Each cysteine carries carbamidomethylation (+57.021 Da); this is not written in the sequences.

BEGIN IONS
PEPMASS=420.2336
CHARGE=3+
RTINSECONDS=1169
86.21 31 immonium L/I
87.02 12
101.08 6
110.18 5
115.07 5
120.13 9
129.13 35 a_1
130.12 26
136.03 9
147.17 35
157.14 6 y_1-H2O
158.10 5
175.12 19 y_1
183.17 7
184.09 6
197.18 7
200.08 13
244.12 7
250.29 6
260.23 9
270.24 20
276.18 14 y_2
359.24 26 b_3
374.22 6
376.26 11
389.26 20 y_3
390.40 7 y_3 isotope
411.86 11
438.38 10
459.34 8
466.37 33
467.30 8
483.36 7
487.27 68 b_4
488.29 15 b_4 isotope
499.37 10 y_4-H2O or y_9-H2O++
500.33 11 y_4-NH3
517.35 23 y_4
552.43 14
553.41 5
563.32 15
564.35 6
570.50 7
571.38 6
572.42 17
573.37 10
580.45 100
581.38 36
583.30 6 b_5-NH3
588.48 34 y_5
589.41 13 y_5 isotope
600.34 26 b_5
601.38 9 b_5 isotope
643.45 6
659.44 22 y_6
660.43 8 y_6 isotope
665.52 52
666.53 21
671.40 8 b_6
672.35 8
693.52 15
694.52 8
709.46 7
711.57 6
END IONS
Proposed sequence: RSDQLAAQITR
Chance of being right: 99%
Modifications: none
Molecular formula: C51H91N19O18
Monoisotopic mass: 1257.6789 Da
Precursor error: +0.0 ppm
Explained intensity: 40%
Protein match: Transmembrane protein (TGME49_239610, A0A125YFL5)
Position in protein: 374-384
Neutral mass: 1257.679 Da

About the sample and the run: Taxon: Toxoplasma gondii. Cleavage enzyme: trypsin. Instrument for these spectra: Orbitrap Eclipse. Fragment m/z values are accurate only to about 0.5.